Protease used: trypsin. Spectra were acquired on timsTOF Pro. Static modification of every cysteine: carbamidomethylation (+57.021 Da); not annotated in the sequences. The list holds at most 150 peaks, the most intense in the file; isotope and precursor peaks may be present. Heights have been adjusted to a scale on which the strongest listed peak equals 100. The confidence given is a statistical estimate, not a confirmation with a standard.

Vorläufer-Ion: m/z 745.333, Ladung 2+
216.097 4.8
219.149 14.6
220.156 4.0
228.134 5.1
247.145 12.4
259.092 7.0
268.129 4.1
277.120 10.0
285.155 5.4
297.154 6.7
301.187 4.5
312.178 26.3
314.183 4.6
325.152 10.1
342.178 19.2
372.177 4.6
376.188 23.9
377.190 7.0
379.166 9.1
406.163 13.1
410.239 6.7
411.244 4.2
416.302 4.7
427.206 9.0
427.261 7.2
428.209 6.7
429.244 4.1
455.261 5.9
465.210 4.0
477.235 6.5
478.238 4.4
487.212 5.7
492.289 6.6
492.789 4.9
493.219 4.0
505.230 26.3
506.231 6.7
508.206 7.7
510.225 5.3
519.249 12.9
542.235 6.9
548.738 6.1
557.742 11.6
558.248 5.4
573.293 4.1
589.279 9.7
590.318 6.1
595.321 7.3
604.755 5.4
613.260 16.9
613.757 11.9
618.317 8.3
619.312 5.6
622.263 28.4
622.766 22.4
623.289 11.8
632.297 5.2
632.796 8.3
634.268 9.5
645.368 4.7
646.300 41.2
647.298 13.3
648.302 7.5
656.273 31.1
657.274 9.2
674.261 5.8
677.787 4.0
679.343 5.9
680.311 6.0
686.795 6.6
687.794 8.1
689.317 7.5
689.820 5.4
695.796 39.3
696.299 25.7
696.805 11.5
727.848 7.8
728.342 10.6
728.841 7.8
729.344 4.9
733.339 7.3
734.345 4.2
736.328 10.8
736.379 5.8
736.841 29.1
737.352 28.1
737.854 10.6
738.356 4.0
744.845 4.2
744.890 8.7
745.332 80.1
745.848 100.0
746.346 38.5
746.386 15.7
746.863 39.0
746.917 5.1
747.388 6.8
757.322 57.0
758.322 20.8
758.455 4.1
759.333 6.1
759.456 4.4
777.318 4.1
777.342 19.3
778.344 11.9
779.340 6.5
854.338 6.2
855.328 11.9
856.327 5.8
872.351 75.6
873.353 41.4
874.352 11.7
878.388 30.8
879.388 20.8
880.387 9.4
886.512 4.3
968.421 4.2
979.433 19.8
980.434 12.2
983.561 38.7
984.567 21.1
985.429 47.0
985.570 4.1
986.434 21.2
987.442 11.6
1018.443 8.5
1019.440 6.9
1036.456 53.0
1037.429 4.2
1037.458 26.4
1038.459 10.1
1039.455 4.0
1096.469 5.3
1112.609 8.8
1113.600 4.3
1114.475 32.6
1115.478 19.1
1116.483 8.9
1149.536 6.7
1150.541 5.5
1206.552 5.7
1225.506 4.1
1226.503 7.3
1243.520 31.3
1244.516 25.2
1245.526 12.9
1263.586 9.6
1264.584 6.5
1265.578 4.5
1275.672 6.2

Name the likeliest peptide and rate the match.
VFEELDTNDDHR 0.99

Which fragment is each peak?
  216.097 int(TN)
  219.149 a2
  247.145 b2
  259.092 int(EE)
  277.120 int(FE)
  312.178 y2
  372.177 int(EEL)
  376.188 b3
  377.190 b3 isotope
  379.166 y6++
  406.163 int(FEE)
  427.206 y3
  477.235 a4
  478.238 a4 isotope
  487.212 b4-H2O
  493.219 y8++
  505.230 b4
  506.231 b4 isotope
  519.249 int(FEEL)
  542.235 y4
  548.738 y9-H2O++
  557.742 y9++
  558.248 y9++ isotope
  590.318 a5
  613.260 y10-H2O++
  613.757 y10-H2O++ isotope
  618.317 b5
  622.263 y10++
  622.766 y10++ isotope
  656.273 y5
  657.274 y5 isotope
  686.795 y11-H2O++
  695.796 y11++
  696.299 y11++ isotope
  696.805 y11++ 2nd isotope
  733.339 b6
  734.345 b6 isotope
  736.328 parent-H2O++
  745.332 parent++
  757.322 y6
  758.322 y6 isotope
  854.338 y7-H2O
  855.328 y7-NH3
  856.327 y7-NH3 isotope
  872.351 y7
  873.353 y7 isotope
  874.352 y7 2nd isotope
  985.429 y8
  986.434 y8 isotope
  987.442 y8 2nd isotope
  1096.469 y9-H2O
  1114.475 y9
  1115.478 y9 isotope
  1116.483 y9 2nd isotope
  1225.506 y10-H2O
  1226.503 y10-NH3
  1243.520 y10
  1244.516 y10 isotope
  1245.526 y10 2nd isotope
Probably co-isolated: LNGGLGTTMGCQGPK [z=2] - b2 228.134, b3 285.155, y3 301.187, b4 342.178, y4 429.244, b5 455.261, y5 589.279, y6 646.300, y7 777.342, y8 878.388, y9 979.433, y10 1036.456, y11 1149.536, y13 1263.586